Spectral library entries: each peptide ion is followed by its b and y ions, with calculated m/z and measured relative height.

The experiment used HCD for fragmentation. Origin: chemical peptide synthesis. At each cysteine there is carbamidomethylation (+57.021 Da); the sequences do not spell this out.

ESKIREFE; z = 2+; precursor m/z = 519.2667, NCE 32
148.060	300	y1
217.082	30	b2
295.129	190	y2
307.685	20	b5++
345.177	20	b3
372.206	50	b6++
411.229	300	y6++
445.740	220	b7++
454.745	420	y7++
458.261	30	b4
580.273	699	y4
614.362	50	b5
693.357	999	y5
743.405	60	b6
821.452	350	y6
890.473	80	b7
908.484	130	y7

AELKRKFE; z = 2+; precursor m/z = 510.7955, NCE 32
148.060	111	y1
201.087	426	b2
295.129	166	y2
410.756	999	y6++
437.269	351	b7++
475.277	259	y7++
579.325	166	y4
707.420	518	y5
726.462	185	b6
820.504	684	y6

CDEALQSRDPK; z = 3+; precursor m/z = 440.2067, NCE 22
147.113	30	y1
244.166	809	y2
276.065	90	b2
405.107	80	b3
457.756	20	y8++
476.145	60	b4
522.278	50	y9++
538.227	999	b9++
579.791	30	y10++
589.229	30	b5

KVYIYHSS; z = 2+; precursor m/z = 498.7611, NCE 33
193.082	208	y2
228.171	208	b2
330.141	999	y3
391.234	83	b3
402.724	208	b6++
446.240	83	b7++
493.204	583	y4
504.318	83	b4
606.288	208	y5
667.381	416	b5
769.352	957	y6
804.440	125	b6
868.420	333	y7

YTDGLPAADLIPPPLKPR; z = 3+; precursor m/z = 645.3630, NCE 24
265.118	170	b2
272.172	10	y2
305.705	20	y5++
354.232	70	y6++
380.145	40	b3
402.758	779	y7++
437.167	60	b4
459.300	20	y8++
550.251	180	b5
608.874	10	y11++
610.404	50	y5
644.393	10	y12++
692.919	999	y13++
707.456	80	y6
749.461	30	y14++
777.972	110	y15++
804.509	889	y7
835.485	450	y16++
886.009	120	y17++
904.405	110	b9
917.593	40	y8
1017.489	140	b10
1030.677	10	y9
1130.573	60	b11

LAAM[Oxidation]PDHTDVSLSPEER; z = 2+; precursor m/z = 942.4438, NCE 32
175.119	260	y1
185.128	290	b2
256.166	729	b3
304.162	390	y2
403.201	300	b4
530.257	500	y4
615.281	70	b6
617.289	390	y5
635.307	330	y11++
692.821	50	y12++
730.373	130	y6
741.347	869	y13++
752.340	130	b7
814.865	230	y14++
817.405	559	y7
850.383	240	y15++
853.387	50	b8
885.902	120	y16++
916.473	500	y8
968.414	80	b9
1031.500	440	y9
1067.483	80	b10
1132.548	619	y10
1154.515	30	b11
1267.599	40	b12
1269.607	460	y11
1354.631	50	b13
1384.634	130	y12
1481.687	999	y13
1580.726	30	b15